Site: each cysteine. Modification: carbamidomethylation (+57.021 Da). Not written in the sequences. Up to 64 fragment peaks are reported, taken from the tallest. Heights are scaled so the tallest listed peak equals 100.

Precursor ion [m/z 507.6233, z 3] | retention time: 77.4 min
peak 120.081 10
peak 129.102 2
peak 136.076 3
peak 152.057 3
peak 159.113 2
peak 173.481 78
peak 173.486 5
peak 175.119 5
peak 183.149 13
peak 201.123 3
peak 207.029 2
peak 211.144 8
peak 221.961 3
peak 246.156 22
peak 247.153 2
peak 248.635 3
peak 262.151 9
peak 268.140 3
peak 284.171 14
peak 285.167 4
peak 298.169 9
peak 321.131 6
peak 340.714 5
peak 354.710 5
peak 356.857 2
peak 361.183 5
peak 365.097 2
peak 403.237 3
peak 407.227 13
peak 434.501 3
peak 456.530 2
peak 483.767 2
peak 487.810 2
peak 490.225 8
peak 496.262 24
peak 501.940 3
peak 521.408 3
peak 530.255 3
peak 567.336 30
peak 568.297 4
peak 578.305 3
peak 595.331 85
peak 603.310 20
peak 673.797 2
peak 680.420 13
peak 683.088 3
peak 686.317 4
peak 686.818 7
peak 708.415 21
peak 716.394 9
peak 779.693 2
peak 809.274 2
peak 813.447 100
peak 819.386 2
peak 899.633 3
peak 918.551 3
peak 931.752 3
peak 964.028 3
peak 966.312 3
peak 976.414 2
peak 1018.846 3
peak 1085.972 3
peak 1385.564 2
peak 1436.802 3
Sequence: QRPNVIPIIEDAR (very high, 99%)
Chemical formula: C66H113N21O20; Calculated monoisotopic mass: 1519.8471 Da; Error: +0.7 ppm; Explained intensity: 66%; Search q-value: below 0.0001
Explained peaks:
813.447 → y7+
595.331 → b5+
567.336 → a5+
496.262 → b4+
246.156 → y2+
708.415 → b6+
603.310 → y5+
183.149 → internal IP-CO
407.227 → y7++
680.420 → a6+
716.394 → y6+
298.169 → b5++
211.144 → internal IP
490.225 → y4+
354.710 → b6++
175.119 → y1+
361.183 → y3+
285.167 → b2+
568.297 → internal PIIED
268.140 → b2-NH3+
918.551 → b8+
578.305 → b5-NH3+
248.635 → b4++
403.237 → b7++

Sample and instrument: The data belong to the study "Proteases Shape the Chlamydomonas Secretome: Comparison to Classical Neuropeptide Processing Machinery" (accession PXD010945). The sample was prepared from Chlamydomonas reinhardtii. The protease here was trypsin. MS instrument: Orbitrap Fusion | fragmentation: HCD.